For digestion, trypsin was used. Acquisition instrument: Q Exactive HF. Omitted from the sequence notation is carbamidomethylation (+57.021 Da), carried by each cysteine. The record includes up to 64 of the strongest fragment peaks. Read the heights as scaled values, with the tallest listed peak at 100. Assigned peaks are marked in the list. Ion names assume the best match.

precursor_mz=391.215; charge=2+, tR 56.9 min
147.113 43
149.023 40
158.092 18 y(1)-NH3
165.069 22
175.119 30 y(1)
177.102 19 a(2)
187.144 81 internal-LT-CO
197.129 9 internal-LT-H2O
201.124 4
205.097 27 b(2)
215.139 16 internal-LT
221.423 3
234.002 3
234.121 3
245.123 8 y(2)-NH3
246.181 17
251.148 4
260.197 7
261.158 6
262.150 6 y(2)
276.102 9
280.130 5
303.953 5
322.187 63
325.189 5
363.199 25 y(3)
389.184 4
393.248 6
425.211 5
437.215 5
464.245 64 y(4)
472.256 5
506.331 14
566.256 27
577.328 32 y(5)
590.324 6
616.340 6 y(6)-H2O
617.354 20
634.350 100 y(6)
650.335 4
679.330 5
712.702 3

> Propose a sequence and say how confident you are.
FGLTTSR
Est. probability: 99%

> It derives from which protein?
DNA replication licensing factor MCM5 (MCM5, P33992), residues 274 to 280.